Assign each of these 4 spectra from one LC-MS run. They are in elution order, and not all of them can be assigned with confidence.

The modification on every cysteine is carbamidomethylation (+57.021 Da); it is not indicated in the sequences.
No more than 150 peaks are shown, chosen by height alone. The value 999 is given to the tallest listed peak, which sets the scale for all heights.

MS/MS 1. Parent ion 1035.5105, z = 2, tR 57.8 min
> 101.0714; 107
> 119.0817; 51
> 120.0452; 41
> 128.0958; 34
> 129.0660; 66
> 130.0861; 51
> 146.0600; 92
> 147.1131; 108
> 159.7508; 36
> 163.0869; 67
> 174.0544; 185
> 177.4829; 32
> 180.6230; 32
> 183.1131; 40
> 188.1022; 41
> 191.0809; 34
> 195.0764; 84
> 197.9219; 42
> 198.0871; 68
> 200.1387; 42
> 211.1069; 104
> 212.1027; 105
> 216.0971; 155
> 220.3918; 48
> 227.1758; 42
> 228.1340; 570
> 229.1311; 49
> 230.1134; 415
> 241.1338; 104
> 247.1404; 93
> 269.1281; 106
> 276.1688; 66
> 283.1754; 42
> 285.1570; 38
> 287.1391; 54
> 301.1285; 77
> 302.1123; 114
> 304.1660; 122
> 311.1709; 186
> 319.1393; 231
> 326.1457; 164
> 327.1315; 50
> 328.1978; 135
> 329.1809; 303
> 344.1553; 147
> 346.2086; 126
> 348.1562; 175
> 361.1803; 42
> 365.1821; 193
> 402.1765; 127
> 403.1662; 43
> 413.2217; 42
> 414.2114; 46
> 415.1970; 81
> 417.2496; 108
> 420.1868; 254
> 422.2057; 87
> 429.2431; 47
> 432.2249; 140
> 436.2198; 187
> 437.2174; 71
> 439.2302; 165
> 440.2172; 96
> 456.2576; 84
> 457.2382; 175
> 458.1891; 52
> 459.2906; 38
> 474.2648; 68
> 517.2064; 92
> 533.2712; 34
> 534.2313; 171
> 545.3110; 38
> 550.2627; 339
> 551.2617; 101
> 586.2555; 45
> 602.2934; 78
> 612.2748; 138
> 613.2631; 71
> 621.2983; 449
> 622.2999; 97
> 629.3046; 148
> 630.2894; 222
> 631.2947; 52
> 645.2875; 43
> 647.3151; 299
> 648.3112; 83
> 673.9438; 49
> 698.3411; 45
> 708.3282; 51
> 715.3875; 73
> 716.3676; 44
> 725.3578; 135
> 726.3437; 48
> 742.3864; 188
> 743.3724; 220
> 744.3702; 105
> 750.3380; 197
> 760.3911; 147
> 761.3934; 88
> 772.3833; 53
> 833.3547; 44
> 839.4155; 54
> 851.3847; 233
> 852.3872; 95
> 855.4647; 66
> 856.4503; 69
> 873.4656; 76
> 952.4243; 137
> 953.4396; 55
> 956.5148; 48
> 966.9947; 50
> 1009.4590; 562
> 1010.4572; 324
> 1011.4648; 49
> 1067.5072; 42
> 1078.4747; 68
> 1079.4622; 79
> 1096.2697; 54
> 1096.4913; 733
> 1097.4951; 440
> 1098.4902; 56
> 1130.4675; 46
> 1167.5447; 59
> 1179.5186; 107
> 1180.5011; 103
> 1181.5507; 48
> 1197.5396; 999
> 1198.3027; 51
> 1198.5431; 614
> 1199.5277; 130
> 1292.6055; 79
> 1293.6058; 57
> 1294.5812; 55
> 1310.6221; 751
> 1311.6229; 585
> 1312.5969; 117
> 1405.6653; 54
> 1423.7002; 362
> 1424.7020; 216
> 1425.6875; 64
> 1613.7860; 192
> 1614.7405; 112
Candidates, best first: not identified

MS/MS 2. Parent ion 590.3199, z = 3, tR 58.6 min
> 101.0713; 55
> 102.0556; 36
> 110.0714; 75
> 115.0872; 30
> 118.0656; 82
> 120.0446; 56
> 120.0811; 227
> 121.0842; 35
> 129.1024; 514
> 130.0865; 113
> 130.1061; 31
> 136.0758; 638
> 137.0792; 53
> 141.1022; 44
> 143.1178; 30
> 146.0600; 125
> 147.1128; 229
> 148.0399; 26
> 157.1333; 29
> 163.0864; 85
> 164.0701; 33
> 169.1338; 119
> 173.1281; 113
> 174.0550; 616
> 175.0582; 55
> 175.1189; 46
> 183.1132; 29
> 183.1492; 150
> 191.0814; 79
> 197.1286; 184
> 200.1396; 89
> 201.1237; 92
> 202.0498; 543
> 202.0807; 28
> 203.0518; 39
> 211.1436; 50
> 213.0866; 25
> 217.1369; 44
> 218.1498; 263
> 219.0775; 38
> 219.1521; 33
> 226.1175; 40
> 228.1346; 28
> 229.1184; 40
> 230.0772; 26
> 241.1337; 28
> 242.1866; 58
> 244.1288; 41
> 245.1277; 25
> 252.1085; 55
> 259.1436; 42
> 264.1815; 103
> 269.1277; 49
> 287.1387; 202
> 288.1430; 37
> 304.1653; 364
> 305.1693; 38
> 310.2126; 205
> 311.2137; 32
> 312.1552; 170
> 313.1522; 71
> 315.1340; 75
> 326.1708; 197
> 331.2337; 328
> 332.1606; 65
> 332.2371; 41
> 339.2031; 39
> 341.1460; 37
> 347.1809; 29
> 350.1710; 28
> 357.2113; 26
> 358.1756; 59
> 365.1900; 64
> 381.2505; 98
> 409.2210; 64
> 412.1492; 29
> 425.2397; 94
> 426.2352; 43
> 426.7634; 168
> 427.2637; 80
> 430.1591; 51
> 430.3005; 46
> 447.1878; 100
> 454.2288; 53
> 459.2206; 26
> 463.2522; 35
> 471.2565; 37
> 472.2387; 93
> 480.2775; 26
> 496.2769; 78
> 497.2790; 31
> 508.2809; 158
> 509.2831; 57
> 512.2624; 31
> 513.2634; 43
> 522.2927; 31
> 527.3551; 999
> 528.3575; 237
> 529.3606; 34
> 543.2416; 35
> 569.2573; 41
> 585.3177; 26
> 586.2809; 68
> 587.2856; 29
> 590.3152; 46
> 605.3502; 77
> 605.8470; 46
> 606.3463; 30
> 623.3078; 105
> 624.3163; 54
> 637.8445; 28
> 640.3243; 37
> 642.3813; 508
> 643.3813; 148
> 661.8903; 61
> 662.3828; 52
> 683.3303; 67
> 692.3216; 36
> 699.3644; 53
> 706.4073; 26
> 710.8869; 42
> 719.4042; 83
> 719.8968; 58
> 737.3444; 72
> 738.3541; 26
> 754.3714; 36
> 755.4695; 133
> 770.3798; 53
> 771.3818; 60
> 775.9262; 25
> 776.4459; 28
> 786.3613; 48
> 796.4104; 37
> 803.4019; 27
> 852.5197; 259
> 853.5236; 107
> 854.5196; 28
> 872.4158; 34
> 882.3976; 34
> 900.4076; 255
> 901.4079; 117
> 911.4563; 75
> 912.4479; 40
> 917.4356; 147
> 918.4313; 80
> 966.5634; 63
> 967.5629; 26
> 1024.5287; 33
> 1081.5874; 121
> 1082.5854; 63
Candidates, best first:
#1 W[Dioxidation]LDLKDNPLDPVLAK (confidence 90%)
PTMs: dioxidation on W1 | Molecular formula: C81H129N19O25 | Cleavages seen: 13 of 14
Fragment ions: y_1 at 147.1128, y_2 at 218.1498, y_3 at 331.2337, y_4 at 430.3005, y_5 at 527.3551, y_5^2 at 264.1815, y_6 at 642.3813, y_7 at 755.4695, y_8 at 852.5197, y_8^2 at 426.7634, y_9 at 966.5634, y_10 at 1081.5874, y_11^2 at 605.3502, y_12^2 at 661.8903, y_13^2 at 719.4042, b_2 at 332.1606, b_3 at 447.1878, b_7 at 917.4356, b_7^2 at 459.2206, y_1-H2O at 129.1024, y_1-NH3 at 130.0865, y_2-H2O at 200.1396, y_2-NH3 at 201.1237, y_13-NH3^2 at 710.8869, b_6-NH3 at 786.3613, b_7-NH3 at 900.4076, a_1 at 191.0814, a_2 at 304.1653, int(PVL) at 310.2126, int(DPV) at 312.1552, int(PLD) at 326.1708, int(DLK) at 357.2113, int(PVLA) at 381.2505, int(LDPV) at 425.2397, int(LKDN) at 471.2565, int(DLKD) at 472.2387, int(PLDPV) at 522.2927, y_1-H2O iso1 at 130.1061, y_2 iso1 at 219.1521, a_2 iso1 at 305.1693, int(PVL) iso1 at 311.2137, y_3 iso1 at 332.2371, y_8^2 iso1 at 427.2637, y_5 iso1 at 528.3575, y_5 iso2 at 529.3606, y_11^2 iso1 at 605.8470, y_11^2 iso2 at 606.3463, y_6 iso1 at 643.3813, y_8 iso1 at 853.5236, y_8 iso2 at 854.5196, b_7-NH3 iso1 at 901.4079, b_7 iso1 at 918.4313, y_9 iso1 at 967.5629, y_10 iso1 at 1082.5854

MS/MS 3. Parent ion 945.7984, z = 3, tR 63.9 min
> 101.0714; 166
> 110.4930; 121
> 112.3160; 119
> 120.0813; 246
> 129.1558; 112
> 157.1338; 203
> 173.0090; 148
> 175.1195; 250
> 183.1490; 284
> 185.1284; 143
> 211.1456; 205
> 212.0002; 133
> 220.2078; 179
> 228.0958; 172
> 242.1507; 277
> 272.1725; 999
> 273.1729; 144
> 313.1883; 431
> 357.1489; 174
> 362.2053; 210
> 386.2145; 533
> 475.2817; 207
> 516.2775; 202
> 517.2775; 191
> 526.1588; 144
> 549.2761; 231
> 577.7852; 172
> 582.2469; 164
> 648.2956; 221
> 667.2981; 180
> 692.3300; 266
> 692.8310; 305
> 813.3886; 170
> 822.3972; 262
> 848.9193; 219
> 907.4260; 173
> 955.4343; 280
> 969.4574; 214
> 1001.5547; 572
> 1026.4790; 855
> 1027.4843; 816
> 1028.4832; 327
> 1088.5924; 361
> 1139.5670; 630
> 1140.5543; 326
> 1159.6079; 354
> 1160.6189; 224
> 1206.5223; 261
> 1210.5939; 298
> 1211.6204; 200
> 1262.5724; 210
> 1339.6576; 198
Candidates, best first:
#1 AHISSQNSELSSAALQ[Deamidated]ALGFCLYNPR (confidence 80%)
#2 AHISSQN[Deamidated]SELSSAALQALGFCLYNPR (confidence 5%)
Fragment ions under the best match: y_1 at 175.1195, y_2 at 272.1725, y_3 at 386.2145, y_4 at 549.2761, y_6 at 822.3972, y_7 at 969.4574, y_8 at 1026.4790, y_9 at 1139.5670, y_10 at 1210.5939, y_11 at 1339.6576, b_11^2 at 577.7852, b_14^2 at 692.3300, b_16^2 at 813.3886, b_17^2 at 848.9193, b_13-NH3^2 at 648.2956, int(AL-CO) at 157.1338, int(AL) at 185.1284, int(ALG) at 242.1507, imm(Q) at 101.0714, imm(F) at 120.0813, y_2 iso1 at 273.1729, b_14^2 iso1 at 692.8310, y_8 iso1 at 1027.4843, y_8 iso2 at 1028.4832

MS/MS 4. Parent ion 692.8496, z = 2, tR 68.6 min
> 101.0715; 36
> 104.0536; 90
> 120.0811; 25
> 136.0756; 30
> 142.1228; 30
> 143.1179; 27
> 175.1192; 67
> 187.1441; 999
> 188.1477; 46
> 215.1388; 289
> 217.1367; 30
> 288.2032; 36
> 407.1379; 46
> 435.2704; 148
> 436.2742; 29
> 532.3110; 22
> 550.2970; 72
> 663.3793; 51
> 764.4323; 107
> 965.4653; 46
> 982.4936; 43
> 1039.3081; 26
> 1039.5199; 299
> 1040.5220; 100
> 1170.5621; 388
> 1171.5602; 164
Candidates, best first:
#1 TIMGW[Dioxidation]TLDFLR (confidence 90%)
PTMs: dioxidation on W5 | Molecular formula: C63H97N15O18S | Cleavages seen: 9 of 10
Fragment ions: y_1 at 175.1192, y_2 at 288.2032, y_3 at 435.2704, y_4 at 550.2970, y_5 at 663.3793, y_6 at 764.4323, y_7 at 982.4936, y_8 at 1039.5199, y_9 at 1170.5621, b_2 at 215.1388, y_7-NH3 at 965.4653, a_2 at 187.1441, int(MGW[Dioxidation]) at 407.1379, imm(M) at 104.0536, imm(F) at 120.0811, a_2 iso1 at 188.1477, y_3 iso1 at 436.2742, y_8 iso1 at 1040.5220, y_9 iso1 at 1171.5602

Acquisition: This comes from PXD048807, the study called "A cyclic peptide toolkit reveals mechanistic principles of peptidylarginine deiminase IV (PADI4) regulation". Biological source: Mus musculus. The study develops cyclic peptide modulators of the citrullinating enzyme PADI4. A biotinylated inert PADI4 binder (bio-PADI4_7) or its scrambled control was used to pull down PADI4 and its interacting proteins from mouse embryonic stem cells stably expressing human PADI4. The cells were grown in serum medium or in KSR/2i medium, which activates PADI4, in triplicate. Recorded for this sample: strain: E14 mouse embryonic stem cells; material: cell lysate; genotype: stable expression of human PADI4; extract: cyclic peptide pull-down. Proteolysis: trypsin. Mass spectrometer Q Exactive, fragmentation HCD.